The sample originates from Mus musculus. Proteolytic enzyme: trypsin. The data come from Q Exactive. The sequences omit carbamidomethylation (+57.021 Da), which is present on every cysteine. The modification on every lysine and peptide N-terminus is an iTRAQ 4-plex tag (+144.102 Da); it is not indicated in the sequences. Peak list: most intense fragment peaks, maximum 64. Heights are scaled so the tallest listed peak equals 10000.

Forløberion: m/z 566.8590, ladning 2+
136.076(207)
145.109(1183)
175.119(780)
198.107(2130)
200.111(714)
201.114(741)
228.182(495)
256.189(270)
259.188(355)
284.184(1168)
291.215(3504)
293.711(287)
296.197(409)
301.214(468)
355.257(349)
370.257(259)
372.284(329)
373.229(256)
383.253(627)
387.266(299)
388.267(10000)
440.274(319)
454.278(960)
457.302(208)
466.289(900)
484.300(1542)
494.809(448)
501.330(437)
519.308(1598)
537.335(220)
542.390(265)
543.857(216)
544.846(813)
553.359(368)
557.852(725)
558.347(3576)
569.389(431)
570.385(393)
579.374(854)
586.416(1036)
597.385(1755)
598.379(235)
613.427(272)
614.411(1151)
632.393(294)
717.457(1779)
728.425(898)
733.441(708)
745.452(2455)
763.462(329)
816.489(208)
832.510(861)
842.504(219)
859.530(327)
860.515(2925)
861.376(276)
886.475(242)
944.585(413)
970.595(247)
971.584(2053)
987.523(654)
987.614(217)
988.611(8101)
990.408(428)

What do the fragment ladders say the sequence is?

Since the precursor at m/z 566.8590 has charge 2+, its neutral mass is 1131.703 Da.

Reading from the C-terminal end, the y series starts at water plus a proton (19.018):
y1 291.215: +272.197 = K(+144.10)
y2 388.267: +97.052 = P
y3 519.308: +131.041 = M
y4 632.393: +113.085 = L/I
y5 733.441: +101.048 = T
y6 832.510: +99.069 = V
Going from the last y ion to the whole peptide (MH+): 300.20 = R with the terminal +144.10

Starting from a proton (1.007), the b series reads from the N-terminus:
b1 301.214: +300.207 = R with the terminal +144.10
b3 501.330: +200.116 = perhaps L/I + S, or T + V (order unknown)
b4 614.411: +113.081 = L/I
b5 745.452: +131.041 = M
b6 842.504: +97.052 = P
From the last b ion to the whole peptide (MH+ - H2O): 272.20 = K(+144.10)

The peptide RVTIMPK is the match, with a theoretical mass of 1131.704 Da. The ladders do not distinguish L from I.

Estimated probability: 0.99
Annotation:
y1+ 291.215
y2+ 388.267
y3+ 519.308
y4+ 632.393
y5+ 733.441
y6+ 832.510
b1+ 301.214
b3+ 501.330
b4+ 614.411
b5+ 745.452
b5++ 373.229
b6+ 842.504
y2-H2O+ 370.257
b2-NH3+ 383.253
b3-NH3+ 484.300
b4-NH3+ 597.385
b5-NH3+ 728.425
a2+ 372.284
a4+ 586.416
a5+ 717.457
precursor-H2O++ 557.852
precursor-NH3++ 558.347
cleaved tag 145.109